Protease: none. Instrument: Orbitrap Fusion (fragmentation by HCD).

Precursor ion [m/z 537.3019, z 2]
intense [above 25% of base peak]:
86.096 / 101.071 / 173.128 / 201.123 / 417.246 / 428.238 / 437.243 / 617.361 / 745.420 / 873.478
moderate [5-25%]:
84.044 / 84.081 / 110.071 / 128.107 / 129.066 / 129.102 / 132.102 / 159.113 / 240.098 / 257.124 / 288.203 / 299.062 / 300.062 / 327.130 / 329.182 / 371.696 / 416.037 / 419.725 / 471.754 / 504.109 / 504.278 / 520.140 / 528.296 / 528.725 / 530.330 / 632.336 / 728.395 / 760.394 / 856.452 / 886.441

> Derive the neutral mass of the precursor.
By the relation M = (m/z − 1.00728) × 2, M is 1072.589 Da.

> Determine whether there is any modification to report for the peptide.
None.

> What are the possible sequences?
SIQQSIERL - 0.99

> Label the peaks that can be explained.
immonium E-H2O 84.044
immonium L/I 86.096
immonium Q 101.071
y(1) 132.102
a(2) 173.128
b(2) 201.123
int QQ 257.124
y(2) 288.203
b(3) 329.182
y(3) 417.246
y(7)-H2O++ 428.238
y(7)++ 437.243
b(8)++ 471.754
precursor-H2O++ 528.296
y(4) 530.330
y(5) 617.361
y(6)-NH3 728.395
y(6) 745.420
y(7)-NH3 856.452
y(7) 873.478

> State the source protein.
NHP2-like protein 1 (SNU13, P55769), residues 118 to 126.

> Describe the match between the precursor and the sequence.
The calculated m/z is 537.3011, so the error is +1.5 ppm.

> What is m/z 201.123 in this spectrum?
The annotation at m/z 201.123 is b(2), which stands for the first 2 residues (SI), charge 1+.